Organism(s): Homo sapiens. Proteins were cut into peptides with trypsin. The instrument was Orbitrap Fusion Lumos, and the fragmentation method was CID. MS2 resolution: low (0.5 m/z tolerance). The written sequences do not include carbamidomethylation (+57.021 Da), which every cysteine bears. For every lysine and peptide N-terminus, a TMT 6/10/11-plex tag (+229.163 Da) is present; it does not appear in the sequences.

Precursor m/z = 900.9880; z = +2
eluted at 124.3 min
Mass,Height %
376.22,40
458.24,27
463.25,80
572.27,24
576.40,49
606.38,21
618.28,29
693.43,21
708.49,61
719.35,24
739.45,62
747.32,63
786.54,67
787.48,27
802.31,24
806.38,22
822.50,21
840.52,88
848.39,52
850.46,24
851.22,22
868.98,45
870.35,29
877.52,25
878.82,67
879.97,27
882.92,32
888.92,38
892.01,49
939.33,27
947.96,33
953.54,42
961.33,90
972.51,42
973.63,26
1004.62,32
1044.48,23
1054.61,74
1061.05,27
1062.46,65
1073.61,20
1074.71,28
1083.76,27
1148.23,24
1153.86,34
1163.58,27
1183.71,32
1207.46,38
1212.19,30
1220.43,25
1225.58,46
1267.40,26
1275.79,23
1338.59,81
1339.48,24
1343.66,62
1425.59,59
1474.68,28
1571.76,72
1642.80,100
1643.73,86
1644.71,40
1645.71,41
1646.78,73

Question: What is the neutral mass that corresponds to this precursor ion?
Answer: A neutral mass of 1799.961 Da follows from (m/z − 1.00728) × 2.

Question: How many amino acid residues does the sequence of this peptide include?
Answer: The peptide has 11 residues.

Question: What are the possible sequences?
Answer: PMCETLTYISK
Reliability: near certain

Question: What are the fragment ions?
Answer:
* 961.33 = b6
* 840.52 = y5
* 1338.59 = b9
* 463.25 = y2
* 1054.61 = y7
* 1062.46 = b7
* 747.32 = b4
* 1343.66 = y9
* 739.45 = y4
* 1425.59 = b10
* 848.39 = b5
* 892.01 = precursor-H2O(2+)
* 576.40 = y3
* 1225.58 = b8
* 953.54 = y6
* 376.22 = y1
* 1183.71 = y8
* 618.28 = b3
* 1474.68 = y10
* 458.24 = b2
* 719.35 = a4
* 1339.48 = b9 13C
* 1044.48 = b7-H2O
* 822.50 = y5-H2O

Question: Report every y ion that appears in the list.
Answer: y1, y2, y3, y4, y5, y6, y7, y8, y9 and y10.

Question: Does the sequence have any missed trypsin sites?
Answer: The peptide contains none.

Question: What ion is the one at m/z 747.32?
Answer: m/z 747.32 is b4: the first 4 residues (PMCE), charge 1+.

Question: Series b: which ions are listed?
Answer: b2, b3, b4, b5, b6, b7, b8, b9 and b10.